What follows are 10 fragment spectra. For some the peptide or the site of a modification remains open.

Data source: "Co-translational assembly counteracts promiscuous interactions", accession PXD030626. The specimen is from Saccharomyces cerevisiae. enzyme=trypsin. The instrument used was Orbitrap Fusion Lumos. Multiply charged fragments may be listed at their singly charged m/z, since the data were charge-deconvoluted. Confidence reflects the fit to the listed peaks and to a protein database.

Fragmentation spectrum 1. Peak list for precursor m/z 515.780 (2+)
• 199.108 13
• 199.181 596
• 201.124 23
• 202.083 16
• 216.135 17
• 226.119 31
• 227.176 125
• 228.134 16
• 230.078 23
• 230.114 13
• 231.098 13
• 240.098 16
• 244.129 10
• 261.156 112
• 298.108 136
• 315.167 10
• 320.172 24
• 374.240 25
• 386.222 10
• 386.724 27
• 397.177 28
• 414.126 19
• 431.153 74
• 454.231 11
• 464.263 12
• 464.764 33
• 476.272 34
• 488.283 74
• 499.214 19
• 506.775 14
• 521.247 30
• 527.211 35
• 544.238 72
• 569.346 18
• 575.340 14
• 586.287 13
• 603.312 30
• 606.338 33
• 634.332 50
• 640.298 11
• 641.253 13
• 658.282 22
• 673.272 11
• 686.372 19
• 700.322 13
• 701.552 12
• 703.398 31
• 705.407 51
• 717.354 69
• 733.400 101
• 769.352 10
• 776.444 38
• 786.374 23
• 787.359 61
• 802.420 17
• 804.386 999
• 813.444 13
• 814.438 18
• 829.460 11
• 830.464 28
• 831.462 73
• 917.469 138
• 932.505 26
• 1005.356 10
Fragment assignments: y2 261.156, y3 374.240, y4 488.283, y5 603.312, y6 717.354, y7 804.386, y8 917.469, b2 227.176, y2-NH3 244.129, y5-NH3 586.287, y6-NH3 700.322, y7-H2O 786.374, y7-NH3 787.359, b6-NH3 640.298, a2 199.181, p-H2O^2 506.775, int(IS) 201.124, int(SN) 202.083, int(NI) 228.134, int(ND) 230.078, int(ISN) 315.167, int(SNDN) 431.153
Top candidate: LISNDNINK
Est. probability: 0.99
Bond coverage: 7 of 8
Taxon: Saccharomyces cerevisiae
Precursor neutral mass: 1029.545 Da

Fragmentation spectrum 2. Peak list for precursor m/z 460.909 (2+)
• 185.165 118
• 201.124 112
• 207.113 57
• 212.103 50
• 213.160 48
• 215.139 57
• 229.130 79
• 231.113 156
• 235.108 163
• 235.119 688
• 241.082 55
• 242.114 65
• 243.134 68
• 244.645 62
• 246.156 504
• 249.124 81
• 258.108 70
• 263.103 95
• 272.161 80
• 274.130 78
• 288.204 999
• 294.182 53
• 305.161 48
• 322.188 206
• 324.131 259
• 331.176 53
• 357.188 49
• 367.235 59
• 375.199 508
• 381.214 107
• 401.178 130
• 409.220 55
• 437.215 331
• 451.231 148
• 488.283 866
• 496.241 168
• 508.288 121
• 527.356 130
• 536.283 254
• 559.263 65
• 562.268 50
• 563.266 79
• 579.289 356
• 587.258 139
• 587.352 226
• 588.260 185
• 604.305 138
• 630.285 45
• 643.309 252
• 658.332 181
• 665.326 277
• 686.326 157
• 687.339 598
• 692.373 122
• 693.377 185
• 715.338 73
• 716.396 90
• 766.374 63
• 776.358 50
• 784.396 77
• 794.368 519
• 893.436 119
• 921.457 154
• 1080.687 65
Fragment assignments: no assignments
Top candidate: not identified
Precursor neutral mass: 919.803 Da

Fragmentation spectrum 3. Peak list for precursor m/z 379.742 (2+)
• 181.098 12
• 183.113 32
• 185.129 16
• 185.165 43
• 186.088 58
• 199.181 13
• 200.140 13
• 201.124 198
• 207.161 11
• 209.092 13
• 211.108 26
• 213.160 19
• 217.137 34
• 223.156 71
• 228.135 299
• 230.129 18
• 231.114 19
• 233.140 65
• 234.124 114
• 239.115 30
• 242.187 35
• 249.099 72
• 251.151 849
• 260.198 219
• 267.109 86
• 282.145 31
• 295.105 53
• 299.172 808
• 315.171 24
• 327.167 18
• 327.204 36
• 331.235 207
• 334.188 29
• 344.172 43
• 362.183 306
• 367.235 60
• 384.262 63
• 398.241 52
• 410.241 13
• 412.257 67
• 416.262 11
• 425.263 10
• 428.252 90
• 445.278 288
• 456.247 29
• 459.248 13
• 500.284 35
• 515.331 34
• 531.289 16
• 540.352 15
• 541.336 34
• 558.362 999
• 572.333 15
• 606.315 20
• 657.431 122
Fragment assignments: y2 260.198, y3 331.235, y4 445.278, y5 558.362, y6 657.431, b2 201.124, b4 428.252, y2-H2O 242.187, y5-NH3 541.336, b2-H2O 183.113, b4-H2O 410.241, int(INA) 299.172, int(VIN) 327.204, int(VINA) 398.241, int(INAL) 412.257
Top candidate: TVINALK
Est. probability: 0.90
Bond coverage: 5 of 6
Taxon: Saccharomyces cerevisiae
Precursor neutral mass: 757.469 Da

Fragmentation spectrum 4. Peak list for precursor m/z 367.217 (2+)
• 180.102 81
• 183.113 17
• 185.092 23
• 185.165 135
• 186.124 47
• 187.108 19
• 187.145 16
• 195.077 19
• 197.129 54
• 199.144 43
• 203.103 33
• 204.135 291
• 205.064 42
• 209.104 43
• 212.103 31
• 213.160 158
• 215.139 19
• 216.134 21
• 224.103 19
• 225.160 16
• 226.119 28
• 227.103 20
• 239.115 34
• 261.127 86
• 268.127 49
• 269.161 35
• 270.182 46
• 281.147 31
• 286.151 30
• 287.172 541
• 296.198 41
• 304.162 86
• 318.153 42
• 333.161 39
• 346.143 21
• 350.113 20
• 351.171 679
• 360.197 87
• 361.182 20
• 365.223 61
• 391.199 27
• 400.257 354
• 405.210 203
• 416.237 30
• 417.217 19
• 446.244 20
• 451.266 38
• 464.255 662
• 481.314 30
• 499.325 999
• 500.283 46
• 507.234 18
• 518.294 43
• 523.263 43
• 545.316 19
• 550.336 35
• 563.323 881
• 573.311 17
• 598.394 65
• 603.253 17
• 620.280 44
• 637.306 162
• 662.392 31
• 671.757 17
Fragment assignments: y2 204.135, y3 351.171, y4 464.255, y5 563.323, y6 662.392, b3 270.182, y2-H2O 186.124, y2-NH3 187.108, y3-CH4SO 287.172, y3-H2O 333.161, y4-CH4SO 400.257, y4-H2O 446.244, y5-CH4SO 499.325, y6-CH4SO 598.394, int(LM(ox)G) 318.153, int(VLM(ox)) 360.197, int(VLM(ox)G) 417.217
Top candidate: AVVLM(ox)GK
Est. probability: 0.90
Bond coverage: 5 of 6
Taxon: Saccharomyces cerevisiae
Precursor neutral mass: 732.419 Da

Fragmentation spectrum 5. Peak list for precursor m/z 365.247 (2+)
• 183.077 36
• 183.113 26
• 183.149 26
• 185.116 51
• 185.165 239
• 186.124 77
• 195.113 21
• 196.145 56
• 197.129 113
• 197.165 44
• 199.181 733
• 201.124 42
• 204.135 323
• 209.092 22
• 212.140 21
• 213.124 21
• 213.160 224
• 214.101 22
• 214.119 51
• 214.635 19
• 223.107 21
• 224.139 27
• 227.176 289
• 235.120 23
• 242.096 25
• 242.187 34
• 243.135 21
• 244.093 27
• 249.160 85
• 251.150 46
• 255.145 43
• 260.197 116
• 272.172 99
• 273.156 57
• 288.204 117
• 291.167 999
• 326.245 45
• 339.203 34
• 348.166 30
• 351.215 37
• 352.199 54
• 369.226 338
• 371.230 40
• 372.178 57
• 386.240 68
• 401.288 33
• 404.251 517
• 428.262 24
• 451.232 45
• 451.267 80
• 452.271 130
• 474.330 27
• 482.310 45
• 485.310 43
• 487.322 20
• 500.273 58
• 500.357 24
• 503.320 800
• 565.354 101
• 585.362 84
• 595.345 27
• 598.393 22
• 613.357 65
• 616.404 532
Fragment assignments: y2 204.135, y3 291.167, y4 404.251, y5 503.320, y6 616.404, b2 227.176, b3 326.245, y2-H2O 186.124, y3-H2O 273.156, y4-H2O 386.240, y5-H2O 485.310, y6-H2O 598.393, a2 199.181, int(LS-H2O) 183.113, int(LV-CO) 185.165, int(LS) 201.124, int(LV) 213.160
Top candidate: ILVLSGK
Est. probability: 0.70
Could also be: IIVLSGK, 0.20; other, 0.10
I/L variants: identical fragment masses.
Precursor neutral mass: 728.479 Da

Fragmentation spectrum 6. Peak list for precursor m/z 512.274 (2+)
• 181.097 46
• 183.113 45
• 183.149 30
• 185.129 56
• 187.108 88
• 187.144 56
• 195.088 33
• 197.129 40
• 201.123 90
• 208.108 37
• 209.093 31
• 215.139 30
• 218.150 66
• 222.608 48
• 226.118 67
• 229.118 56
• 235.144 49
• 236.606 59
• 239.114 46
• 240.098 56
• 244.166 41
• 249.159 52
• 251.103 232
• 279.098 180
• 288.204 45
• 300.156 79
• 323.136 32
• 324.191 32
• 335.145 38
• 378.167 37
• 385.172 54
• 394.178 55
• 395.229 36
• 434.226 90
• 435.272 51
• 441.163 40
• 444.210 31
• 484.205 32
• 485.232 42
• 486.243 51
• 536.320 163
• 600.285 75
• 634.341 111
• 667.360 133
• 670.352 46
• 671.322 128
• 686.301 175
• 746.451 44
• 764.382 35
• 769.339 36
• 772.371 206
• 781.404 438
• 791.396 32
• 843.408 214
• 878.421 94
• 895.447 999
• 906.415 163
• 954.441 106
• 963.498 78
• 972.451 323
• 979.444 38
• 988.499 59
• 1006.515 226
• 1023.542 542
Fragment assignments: y2 288.204, y3 435.272, y4 536.320, y5 667.360, y6 781.404, y7 895.447, y6-NH3 764.382, y7-NH3 878.421, b2-NH3 226.118, p 1023.542
Top candidate: KNNMTFIR
Est. probability: 0.98
Bond coverage: 6 of 7
Taxon: Saccharomyces cerevisiae
Precursor neutral mass: 1022.533 Da

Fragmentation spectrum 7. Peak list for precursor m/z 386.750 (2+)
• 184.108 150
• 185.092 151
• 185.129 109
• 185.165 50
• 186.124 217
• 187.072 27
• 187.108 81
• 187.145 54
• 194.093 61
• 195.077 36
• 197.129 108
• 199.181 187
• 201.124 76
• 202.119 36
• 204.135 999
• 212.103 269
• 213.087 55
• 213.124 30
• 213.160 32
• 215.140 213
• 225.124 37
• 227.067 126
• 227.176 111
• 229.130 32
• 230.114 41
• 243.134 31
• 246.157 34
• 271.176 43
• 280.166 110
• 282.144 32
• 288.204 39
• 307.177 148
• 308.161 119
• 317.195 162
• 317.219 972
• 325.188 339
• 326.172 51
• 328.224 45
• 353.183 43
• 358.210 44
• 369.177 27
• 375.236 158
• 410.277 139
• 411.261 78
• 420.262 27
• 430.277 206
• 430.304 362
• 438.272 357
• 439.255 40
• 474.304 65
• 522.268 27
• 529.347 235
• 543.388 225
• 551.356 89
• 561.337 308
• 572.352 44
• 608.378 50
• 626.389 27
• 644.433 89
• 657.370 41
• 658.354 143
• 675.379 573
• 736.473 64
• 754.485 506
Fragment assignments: y2 204.135, y3 317.219, y4 430.304, y5 543.388, y6 644.433, b2 230.114, b6 626.389, y2-H2O 186.124, y2-NH3 187.108, b2-H2O 212.103, b2-NH3 213.087, b3-H2O 325.188, b3-NH3 326.172, b4-H2O 438.272, b4-NH3 439.255, b5-H2O 551.356, b6-H2O 608.378, a2 202.119, int(TL-CO) 187.145, int(TL-H2O) 197.129, int(LI-CO) 199.181, int(TL) 215.140, int(LI) 227.176, int(TLI) 328.224
Top candidate: QTLILGK
Est. probability: 0.95
Bond coverage: 6 of 6
Taxon: Saccharomyces cerevisiae
Precursor neutral mass: 771.485 Da

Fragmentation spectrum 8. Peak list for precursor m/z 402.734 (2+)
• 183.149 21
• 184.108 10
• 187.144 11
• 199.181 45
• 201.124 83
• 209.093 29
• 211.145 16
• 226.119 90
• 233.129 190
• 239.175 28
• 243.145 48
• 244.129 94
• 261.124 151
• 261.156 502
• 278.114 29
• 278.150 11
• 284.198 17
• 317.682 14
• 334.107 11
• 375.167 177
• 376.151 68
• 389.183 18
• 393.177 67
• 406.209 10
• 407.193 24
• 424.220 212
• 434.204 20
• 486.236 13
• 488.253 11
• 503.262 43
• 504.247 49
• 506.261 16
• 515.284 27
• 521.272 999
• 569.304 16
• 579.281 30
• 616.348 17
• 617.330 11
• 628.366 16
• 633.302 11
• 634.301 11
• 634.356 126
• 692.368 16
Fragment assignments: y2 261.156, y3 424.220, y4 521.272, y5 634.356, y5^2 317.682, b3 284.198, y2-H2O 243.145, y2-NH3 244.129, y3-H2O 406.209, y3-NH3 407.193, y4-H2O 503.262, y4-NH3 504.247, y5-NH3 617.330, int(IP-CO) 183.149, int(IP) 211.145, int(PY-CO) 233.129, int(PY) 261.124, int(YN) 278.114, int(PYN) 375.167, int(IPYN) 488.253
Top candidate: GLIPYNK
Est. probability: 0.80
Could also be: other, 0.20
Precursor neutral mass: 803.453 Da

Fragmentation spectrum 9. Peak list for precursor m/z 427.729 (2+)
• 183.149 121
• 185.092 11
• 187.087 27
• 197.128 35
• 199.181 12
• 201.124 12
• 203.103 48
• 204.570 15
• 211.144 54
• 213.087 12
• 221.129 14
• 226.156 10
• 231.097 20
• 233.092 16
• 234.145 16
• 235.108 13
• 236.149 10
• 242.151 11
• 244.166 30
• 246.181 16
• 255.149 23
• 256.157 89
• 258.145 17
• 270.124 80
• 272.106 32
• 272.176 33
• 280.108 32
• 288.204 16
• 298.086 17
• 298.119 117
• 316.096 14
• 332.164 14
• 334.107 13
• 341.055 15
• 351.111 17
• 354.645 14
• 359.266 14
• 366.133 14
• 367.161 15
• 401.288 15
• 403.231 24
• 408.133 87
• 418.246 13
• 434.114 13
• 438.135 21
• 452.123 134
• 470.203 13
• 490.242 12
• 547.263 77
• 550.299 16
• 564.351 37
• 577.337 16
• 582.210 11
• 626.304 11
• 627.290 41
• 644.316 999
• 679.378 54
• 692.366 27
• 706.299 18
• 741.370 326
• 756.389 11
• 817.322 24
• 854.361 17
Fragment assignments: y3 490.242, y4 547.263, y5 644.316, y6 741.370, b2 211.144, y5-H2O 626.304, y5-NH3 627.290, a2 183.149, int(PGWE) 470.203
Top candidate: LPPGWER
Est. probability: 0.75
Could also be: other, 0.25
Precursor neutral mass: 853.443 Da

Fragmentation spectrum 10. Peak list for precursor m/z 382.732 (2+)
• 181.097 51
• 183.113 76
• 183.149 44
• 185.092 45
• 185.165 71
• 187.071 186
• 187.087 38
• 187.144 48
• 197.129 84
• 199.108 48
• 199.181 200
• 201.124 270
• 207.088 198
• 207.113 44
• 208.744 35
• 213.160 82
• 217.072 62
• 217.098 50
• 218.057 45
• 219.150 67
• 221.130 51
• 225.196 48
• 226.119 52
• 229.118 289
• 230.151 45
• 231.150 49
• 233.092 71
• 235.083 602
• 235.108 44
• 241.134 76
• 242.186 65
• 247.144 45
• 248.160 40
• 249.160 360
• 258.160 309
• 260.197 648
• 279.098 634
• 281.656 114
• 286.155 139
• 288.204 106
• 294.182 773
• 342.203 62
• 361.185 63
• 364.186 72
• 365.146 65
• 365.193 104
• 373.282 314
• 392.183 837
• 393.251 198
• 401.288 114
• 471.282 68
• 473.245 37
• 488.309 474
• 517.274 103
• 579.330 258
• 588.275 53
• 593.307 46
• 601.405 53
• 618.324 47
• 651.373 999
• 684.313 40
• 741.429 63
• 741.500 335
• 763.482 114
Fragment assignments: no assignments
Top candidate: unknown
Precursor neutral mass: 763.449 Da